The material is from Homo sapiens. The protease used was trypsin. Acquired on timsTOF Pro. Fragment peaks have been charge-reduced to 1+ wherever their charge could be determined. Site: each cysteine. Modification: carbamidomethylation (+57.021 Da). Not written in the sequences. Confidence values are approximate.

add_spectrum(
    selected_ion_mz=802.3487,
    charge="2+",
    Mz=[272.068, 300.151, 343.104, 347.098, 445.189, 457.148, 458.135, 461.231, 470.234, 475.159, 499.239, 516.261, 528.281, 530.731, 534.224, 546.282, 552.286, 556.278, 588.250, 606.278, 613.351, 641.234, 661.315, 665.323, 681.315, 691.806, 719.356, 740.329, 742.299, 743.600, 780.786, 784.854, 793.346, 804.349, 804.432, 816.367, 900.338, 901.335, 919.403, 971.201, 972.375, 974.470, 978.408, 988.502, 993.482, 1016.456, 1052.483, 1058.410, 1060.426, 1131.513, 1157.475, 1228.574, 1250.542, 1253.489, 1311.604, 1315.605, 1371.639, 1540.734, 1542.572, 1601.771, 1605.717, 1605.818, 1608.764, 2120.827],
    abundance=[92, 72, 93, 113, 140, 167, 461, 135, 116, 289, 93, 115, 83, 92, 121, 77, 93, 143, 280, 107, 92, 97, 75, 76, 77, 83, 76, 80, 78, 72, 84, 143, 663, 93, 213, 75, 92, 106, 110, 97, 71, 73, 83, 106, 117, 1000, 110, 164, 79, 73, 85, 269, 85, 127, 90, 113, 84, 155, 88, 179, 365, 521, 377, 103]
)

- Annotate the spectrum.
  y_5 (661.315), y_7 +EE (919.403), y_8 +P (1016.456), y_11 +ADL (1315.605), b_4 (475.159), b_5 +L (588.250), b_9 (1058.410), y_4-H2O (528.281), b_2-NH3 (272.068), b_3-NH3 (343.104), b_4-H2O (457.148), b_4-NH3 (458.135), precursor-H2O²⁺ (793.346)

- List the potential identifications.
  QCADLPEEDEELR
Assignment confidence: 0.99

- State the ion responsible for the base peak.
  m/z 1016.456, ion y_8, the last 8 residues (PEEDEELR), charge 1+.